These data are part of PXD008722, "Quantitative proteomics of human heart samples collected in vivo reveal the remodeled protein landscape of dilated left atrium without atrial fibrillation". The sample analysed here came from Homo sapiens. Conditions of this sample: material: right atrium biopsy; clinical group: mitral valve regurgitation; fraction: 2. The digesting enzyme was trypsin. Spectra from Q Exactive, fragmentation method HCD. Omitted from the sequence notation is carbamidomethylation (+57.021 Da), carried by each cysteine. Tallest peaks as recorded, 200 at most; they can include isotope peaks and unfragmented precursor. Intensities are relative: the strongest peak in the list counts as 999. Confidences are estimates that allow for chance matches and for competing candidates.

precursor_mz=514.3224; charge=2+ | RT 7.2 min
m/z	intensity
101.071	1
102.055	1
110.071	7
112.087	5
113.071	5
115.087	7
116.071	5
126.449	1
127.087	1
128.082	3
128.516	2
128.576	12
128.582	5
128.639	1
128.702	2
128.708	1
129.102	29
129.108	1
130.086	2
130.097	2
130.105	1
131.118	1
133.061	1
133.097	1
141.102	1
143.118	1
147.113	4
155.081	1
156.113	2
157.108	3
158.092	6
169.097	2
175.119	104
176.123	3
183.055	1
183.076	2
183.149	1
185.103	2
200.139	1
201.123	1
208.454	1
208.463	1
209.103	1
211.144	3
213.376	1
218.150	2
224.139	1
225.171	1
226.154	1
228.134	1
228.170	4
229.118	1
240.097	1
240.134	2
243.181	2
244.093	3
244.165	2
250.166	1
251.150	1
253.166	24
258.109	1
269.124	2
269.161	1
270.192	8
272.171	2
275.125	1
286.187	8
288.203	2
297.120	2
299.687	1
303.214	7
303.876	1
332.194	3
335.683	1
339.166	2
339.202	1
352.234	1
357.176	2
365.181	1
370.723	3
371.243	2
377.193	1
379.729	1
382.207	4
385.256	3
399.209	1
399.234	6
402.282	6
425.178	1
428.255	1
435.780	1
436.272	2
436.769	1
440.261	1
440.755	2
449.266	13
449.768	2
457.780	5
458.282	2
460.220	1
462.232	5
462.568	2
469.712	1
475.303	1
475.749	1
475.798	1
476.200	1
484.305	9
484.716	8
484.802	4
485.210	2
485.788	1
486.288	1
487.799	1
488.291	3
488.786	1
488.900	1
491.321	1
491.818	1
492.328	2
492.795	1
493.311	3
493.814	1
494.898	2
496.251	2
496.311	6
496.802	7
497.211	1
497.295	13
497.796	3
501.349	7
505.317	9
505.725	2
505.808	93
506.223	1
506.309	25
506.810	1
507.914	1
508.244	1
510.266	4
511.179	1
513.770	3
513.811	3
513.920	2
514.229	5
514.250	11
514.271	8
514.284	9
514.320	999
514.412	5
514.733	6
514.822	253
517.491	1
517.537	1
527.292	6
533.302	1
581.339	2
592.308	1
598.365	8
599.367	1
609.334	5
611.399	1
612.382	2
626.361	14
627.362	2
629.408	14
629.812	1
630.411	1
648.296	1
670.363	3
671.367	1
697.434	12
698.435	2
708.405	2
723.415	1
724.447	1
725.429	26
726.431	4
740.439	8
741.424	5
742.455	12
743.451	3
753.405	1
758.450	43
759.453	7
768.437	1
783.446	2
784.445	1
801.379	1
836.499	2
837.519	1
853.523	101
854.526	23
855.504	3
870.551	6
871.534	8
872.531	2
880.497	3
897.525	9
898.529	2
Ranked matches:
  LREQVVKR: 99%
Modified residues: none | Molecular formula: C44H82N16O12 | Theoretical neutral mass: 1026.6298 Da | Precursor mass error: +0.4 ppm | Explained intensity: 85% | Backbone bonds with an ion: 7 of 7 | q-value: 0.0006 | Protein match: Aldo-keto reductase family 1 member B1 (AKR1B1, P15121) | Position in protein: 63-70 | Measured neutral mass: 1026.630 Da | Residues whose order the peaks leave open: none
Identified fragments:
mz,ion
101.071,immonium Q
102.055,immonium E
112.087,immonium R-NH3
157.108,y1-H2O
158.092,y1-NH3
175.119,y1
176.123,y1 M+1
200.139,int. QV-CO
228.134,int. QV
228.170,int. VK
240.097,int. EQ-H2O
253.166,b2-NH3
258.109,int. EQ
270.192,b2
286.187,y2-NH3
303.214,y2
339.166,int. EQV-H2O
357.176,int. EQV
370.723,y6-H2O++
371.243,a3
379.729,y6++
382.207,b3-NH3
385.256,y3-NH3
399.234,b3
402.282,y3
449.266,y7-NH3++
449.768,y7-NH3++ M+1
457.780,y7++
458.282,y7++ M+1
501.349,y4
505.317,precursor-H2O++
505.808,precursor-NH3++
506.309,precursor-NH3++ M+1
506.810,precursor-NH3++ M+2
510.266,b4-NH3
514.320,precursor++
514.822,precursor++ M+1
527.292,b4
598.365,a5
599.367,a5 M+1
609.334,b5-NH3
612.382,y5-NH3
626.361,b5
627.362,b5 M+1
629.408,y5
630.411,y5 M+1
697.434,a6
698.435,a6 M+1
708.405,b6-NH3
725.429,b6
726.431,b6 M+1
740.439,y6-H2O
741.424,y6-NH3
758.450,y6
759.453,y6 M+1
836.499,b7-NH3
853.523,b7
854.526,b7 M+1
897.525,y7-NH3
898.529,y7-NH3 M+1